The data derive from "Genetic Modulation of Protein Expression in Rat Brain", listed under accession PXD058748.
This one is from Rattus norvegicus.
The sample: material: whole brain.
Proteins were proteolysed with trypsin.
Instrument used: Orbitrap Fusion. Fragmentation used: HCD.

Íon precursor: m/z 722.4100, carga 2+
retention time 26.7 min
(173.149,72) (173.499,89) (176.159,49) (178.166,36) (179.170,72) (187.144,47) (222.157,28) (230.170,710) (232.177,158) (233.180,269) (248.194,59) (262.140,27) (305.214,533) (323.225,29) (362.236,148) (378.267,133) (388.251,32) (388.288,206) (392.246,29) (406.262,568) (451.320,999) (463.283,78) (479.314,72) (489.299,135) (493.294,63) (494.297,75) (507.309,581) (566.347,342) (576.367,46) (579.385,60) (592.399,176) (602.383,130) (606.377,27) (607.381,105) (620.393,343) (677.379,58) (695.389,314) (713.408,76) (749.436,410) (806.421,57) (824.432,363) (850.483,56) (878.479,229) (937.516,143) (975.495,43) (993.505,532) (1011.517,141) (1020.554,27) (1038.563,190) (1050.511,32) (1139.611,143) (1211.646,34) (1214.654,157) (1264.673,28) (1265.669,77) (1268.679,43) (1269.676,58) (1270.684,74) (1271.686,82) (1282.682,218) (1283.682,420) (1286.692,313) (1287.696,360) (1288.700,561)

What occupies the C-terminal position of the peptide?
Lysine (K)

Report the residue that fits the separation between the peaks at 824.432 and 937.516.
A gap of 113.084 fits leucine or isoleucine (L/I), residue mass 113.084.

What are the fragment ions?
* 451.320 = y(1) +K[TMTpro]
* 566.347 = y(2) +D
* 695.389 = y(3) +E
* 824.432 = y(4) +E
* 937.516 = y(5) +I
* 1038.563 = y(6) +T
* 406.262 = b(1) +[TMTpro]-T
* 507.309 = b(2) +T
* 620.393 = b(3) +I
* 749.436 = b(4) +E
* 878.479 = b(5) +E
* 993.505 = b(6) +D
* 677.379 = y(3)-18
* 806.421 = y(4)-18
* 1020.554 = y(6)-18
* 489.299 = b(2)-18
* 602.383 = b(3)-18
* 975.495 = b(6)-18
* 378.267 = a(1)
* 479.314 = a(2)
* 592.399 = a(3)
* 850.483 = a(5)
* 713.408 = precursor-18^2
* 305.214 = whole tag

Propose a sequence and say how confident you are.
1. [TMTpro]-TTIEEDK[TMTpro] (high, 99%)

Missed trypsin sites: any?
Missed cleavages: none.

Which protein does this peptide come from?
Actin-histidine N-methyltransferase (Setd3, G3V6U9), residues 443 to 449.

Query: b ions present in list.
b1, b2, b3, b4, b5 and b6.

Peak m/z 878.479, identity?
The ion b(5) accounts for m/z 878.479: the first 5 residues (TTIEE), charge 1+.